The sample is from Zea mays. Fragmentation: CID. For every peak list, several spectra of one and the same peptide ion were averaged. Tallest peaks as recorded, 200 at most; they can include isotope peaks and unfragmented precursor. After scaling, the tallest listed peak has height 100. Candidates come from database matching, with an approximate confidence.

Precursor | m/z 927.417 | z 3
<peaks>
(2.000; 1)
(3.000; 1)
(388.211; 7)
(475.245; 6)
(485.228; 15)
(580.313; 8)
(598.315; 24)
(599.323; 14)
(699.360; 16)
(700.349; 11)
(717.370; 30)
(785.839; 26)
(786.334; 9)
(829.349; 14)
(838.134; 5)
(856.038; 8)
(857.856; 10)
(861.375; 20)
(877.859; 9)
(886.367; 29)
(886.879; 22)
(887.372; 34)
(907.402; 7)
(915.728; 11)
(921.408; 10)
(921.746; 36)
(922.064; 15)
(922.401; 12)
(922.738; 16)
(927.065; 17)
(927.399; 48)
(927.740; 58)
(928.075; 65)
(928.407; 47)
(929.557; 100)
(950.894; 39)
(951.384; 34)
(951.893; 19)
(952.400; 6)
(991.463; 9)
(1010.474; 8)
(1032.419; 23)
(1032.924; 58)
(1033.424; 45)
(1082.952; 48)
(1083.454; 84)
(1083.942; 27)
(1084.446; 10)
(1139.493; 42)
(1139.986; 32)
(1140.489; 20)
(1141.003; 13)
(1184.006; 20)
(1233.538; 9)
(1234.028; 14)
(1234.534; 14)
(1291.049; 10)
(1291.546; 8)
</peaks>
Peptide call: SLNTSLTYEGGSPSYYDGMEHTATAK [very likely, 90%]
Modified residues: none
Calculated mass: 2779.2283 Da
Intensity explained: 72%
Order not fixed by the main ion series: S1-N3, T4-S5, P13-K26
Peak assignments: y20^2+ M+1 at 1083.45, precursor^3+ M+2 at 928.08, precursor^3+ M+1 at 927.74, precursor^3+ at 927.40, y20^2+ at 1082.95, precursor^3+ M+3 at 928.41, y21^2+ at 1139.49, y18^2+ at 950.89, precursor-NH3^3+ at 921.75, y17^2+ M+2 at 887.37, y18^2+ M+1 at 951.38, y21^2+ M+1 at 1139.99, b7 at 717.37, y17^2+ at 886.37, y20^2+ M+2 at 1083.94, y14^2+ at 785.84, b6-H2O at 598.32, y19^2+ at 1032.42, y17^2+ M+1 at 886.88, y21^2+ M+2 at 1140.49, y18^2+ M+2 at 951.89, b7-H2O at 699.36, b5-H2O at 485.23, y15^2+ at 829.35, y23^2+ M+2 at 1234.53, y23^2+ M+1 at 1234.03, b6-H2O M+1 at 599.32, y21^2+ M+3 at 1141.00, b7-NH3 at 700.35, y20^2+ M+3 at 1084.45, precursor-H2O^3+ at 921.41, y16^2+ at 857.86, y14^2+ M+1 at 786.33, y23^2+ at 1233.54, y17-NH3^2+ at 877.86, b9-H2O at 991.46, y18^2+ M+3 at 952.40